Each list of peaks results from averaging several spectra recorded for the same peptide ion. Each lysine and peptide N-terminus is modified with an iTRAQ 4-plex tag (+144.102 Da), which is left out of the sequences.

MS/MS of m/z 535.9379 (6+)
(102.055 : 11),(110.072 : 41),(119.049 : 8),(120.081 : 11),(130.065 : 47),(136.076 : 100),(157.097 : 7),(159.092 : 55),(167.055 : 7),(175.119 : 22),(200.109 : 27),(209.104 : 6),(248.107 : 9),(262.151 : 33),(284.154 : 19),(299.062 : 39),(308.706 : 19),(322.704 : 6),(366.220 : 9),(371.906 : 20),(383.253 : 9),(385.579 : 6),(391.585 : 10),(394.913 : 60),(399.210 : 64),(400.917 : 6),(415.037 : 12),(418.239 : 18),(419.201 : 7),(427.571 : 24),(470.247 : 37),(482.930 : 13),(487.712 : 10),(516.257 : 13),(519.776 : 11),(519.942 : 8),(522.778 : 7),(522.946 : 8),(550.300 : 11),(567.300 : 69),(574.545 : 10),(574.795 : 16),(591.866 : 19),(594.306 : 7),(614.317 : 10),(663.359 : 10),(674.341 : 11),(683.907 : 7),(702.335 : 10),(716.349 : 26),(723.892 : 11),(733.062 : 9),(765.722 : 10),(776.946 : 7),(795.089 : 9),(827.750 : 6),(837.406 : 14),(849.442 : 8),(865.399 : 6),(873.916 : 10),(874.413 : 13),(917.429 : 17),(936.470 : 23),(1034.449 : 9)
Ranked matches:
- RVPFSLLRS[+79.9663]PSWEPFRDWYPAHSR (leaning, 70%)
- RVPFS[+79.9663]LLRSPSWEPFRDWYPAHSR (doubtful, 25%)
Same sequence; the site is what is uncertain.
Protein: Heat shock protein beta-1 (Hspb1, P14602)
Ions assigned for the leading candidate:
* 136.076 = imm Y
* 567.300 = y5
* 399.210 = y3
* 159.092 = imm W
* 110.072 = imm H
* 470.247 = y4
* 262.151 = y2
* 200.109 = y3 2+
* 716.349 = y11 2+
* 427.571 = b9 3+
* 175.119 = y1
* 371.906 = b8 3+
* 284.154 = y5 2+
* 591.866 = b9-H3PO4 2+
* 917.429 = y14 2+
* 874.413 = y13 2+ 13C
* 516.257 = int(PFRD)
* 102.055 = imm E
* 723.892 = b11-H2O 2+
* 120.081 = imm F
* 873.916 = y13 2+
* 765.722 = b17 3+
* 702.335 = int(PFRDW)
* 366.220 = b5 2+
* 383.253 = b2-NH3
* 776.946 = b12-H3PO4 2+
* 683.907 = b11-H3PO4 2+
* 419.201 = int(FRD)
* 322.704 = b4 2+
* 827.750 = b18 3+
* 865.399 = y13-NH3 2+
* 209.104 = int(AH)

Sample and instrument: The sample was prepared from Mus musculus. Fragmentation technique: HCD.